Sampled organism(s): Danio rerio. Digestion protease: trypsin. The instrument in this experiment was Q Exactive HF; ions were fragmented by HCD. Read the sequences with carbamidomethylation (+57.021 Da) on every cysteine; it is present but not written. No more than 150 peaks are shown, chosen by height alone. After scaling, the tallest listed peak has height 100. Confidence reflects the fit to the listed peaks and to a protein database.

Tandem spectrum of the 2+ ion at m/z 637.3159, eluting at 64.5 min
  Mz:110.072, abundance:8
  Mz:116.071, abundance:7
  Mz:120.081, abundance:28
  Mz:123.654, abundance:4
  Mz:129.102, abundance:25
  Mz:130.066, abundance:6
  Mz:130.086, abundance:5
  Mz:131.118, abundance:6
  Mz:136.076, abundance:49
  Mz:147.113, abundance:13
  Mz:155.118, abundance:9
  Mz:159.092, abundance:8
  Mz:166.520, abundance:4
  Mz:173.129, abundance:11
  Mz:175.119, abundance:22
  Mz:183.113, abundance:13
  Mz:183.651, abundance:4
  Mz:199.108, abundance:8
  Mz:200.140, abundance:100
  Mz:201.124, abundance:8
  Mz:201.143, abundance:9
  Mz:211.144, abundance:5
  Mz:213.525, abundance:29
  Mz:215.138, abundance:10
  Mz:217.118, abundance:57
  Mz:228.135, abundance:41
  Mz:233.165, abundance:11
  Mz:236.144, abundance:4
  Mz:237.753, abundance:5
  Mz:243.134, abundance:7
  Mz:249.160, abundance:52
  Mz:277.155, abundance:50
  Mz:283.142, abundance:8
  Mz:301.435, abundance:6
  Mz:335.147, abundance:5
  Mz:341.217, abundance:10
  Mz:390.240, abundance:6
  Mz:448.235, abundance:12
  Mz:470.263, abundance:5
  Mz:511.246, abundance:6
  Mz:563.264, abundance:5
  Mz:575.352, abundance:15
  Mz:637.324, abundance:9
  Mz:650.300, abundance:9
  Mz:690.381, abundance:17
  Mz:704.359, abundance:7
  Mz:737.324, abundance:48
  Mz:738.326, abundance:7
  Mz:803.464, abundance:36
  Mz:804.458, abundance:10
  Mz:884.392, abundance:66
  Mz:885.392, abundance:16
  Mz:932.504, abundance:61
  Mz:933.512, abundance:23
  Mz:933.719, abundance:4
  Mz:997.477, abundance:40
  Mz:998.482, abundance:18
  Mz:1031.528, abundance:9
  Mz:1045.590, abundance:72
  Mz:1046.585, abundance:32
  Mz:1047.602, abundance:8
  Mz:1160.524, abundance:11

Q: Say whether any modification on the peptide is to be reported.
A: No, none.

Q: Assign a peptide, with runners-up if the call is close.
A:
1. LYIFSSDLCR, 99%

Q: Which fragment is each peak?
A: 120.08 immonium F, 136.08 immonium Y, 175.12 y1, 249.16 a2, 277.16 b2, 335.15 y2, 390.24 b3, 448.24 y3, 563.26 y4, 650.30 y5, 737.32 y6, 738.33 y6+i, 884.39 y7, 885.39 y7+i, 997.48 y8, 998.48 y8+i

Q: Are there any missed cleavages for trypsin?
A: Count: 0.

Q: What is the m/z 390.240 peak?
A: The identity of the m/z 390.240 peak is b3: the first 3 residues (LYI), charge 1+.

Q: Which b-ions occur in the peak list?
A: b2 and b3.

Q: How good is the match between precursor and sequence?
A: With a calculated m/z of 637.3159, the error comes to 0.0 ppm.